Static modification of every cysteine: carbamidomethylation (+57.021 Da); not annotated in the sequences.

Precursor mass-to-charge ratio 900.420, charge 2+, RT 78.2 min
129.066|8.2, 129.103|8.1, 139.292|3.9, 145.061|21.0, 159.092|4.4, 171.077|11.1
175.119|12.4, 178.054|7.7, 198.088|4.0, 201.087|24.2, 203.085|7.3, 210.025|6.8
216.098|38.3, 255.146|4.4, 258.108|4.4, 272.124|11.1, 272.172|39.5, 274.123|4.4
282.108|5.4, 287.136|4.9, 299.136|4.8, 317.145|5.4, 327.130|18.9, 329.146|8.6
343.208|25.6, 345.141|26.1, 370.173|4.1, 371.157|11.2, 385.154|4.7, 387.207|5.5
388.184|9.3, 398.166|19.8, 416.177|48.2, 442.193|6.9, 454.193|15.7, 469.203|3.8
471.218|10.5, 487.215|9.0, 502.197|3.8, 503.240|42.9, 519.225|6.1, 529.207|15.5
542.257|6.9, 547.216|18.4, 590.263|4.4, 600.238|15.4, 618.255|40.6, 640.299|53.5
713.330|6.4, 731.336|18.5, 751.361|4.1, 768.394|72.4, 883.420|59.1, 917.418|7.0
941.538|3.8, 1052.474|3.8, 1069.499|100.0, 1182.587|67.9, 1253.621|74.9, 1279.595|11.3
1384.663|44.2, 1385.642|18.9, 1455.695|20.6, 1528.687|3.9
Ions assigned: y1+ +R at 175.119 | y2+ +P at 272.172 | y3+ +A at 343.208 | y4+ +C at 503.240 | y5+ +H at 640.299 | y6+ +K at 768.394 | y7+ +D at 883.420 | y8+ +W at 1069.499 | y9+ +L at 1182.587 | y10+ +A at 1253.621 | y11+ +M at 1384.663 | y12+ +A at 1455.695 | b2+ +SG at 145.061 | b3+ +A at 216.098 | b4+ +E at 345.141 | b5+ +A at 416.177 | b6+ +M at 547.216 | b7+ +A at 618.255 | b8+ +L at 731.336 | b9+ +W at 917.418 | y2-NH3+ at 255.146 | y6-NH3+ at 751.361 | y8-NH3+ at 1052.474 | b3-H2O+ at 198.088 | b4-H2O+ at 327.130 | b5-H2O+ at 398.166 | b6-H2O+ at 529.207 | b8-H2O+ at 713.330 | b12-H2O+ at 1279.595 | a4+ at 317.145 | a5+ at 388.184 | a6+ at 519.225 | a7+ at 590.263 | internal GA at 129.066 | internal AE at 201.087 | internal AM at 203.085 | internal GAE at 258.108 | internal AEA at 272.124 | internal AMA at 274.123 | internal GAEA at 329.146 | internal AMAL at 387.207 | W immonium at 159.092
Best candidate: SGAEAMALWDKHCAPR (0.99)
Monoisotopic mass: 1798.8243 Da
Backbone bonds with an ion: 14 of 15
Order not shown by the fragments: S1-G2

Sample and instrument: Species in the dataset: Leishmania tarentolae and Trypanosoma cruzi cruzi. The sample was digested using trypsin. Recorded with HCD fragmentation (instrument: Q Exactive).